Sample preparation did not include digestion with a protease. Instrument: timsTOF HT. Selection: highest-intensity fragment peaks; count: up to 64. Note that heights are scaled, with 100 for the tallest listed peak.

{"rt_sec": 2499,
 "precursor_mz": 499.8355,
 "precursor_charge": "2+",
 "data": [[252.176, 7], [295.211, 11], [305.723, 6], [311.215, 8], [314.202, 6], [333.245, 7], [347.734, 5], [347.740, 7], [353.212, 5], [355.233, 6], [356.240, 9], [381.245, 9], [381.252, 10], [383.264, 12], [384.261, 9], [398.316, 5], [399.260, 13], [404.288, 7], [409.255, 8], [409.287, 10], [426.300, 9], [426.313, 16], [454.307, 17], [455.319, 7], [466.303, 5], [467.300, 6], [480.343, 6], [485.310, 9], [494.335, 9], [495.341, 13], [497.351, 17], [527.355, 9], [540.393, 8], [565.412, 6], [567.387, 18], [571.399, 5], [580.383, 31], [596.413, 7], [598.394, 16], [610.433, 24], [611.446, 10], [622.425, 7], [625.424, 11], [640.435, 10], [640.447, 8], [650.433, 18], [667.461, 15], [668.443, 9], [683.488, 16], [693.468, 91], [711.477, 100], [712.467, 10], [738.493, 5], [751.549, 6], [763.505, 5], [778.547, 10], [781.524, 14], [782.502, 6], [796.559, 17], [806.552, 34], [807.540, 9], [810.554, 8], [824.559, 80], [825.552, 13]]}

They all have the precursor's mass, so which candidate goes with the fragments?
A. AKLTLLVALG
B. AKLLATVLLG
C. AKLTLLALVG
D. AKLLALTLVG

Candidate D. Matched b and y ions by option: 3 for A, 4 for B, 5 for C and 7 for D.

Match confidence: 98%
Labelled peaks: 426.313 -> b4+; 497.351 -> b5+; 610.433 -> b6+; 305.723 -> b6++; 711.477 -> b7+; 356.240 -> b7++; 824.559 -> b8+; 668.443 -> y7-H2O+; 781.524 -> y8-H2O+; 455.319 -> y9-H2O++; 295.211 -> b3-H2O+; 409.287 -> b4-NH3+; 693.468 -> b7-H2O+; 347.734 -> b7-NH3++; 806.552 -> b8-H2O+; 807.540 -> b8-NH3+; 398.316 -> a4+; 683.488 -> a7+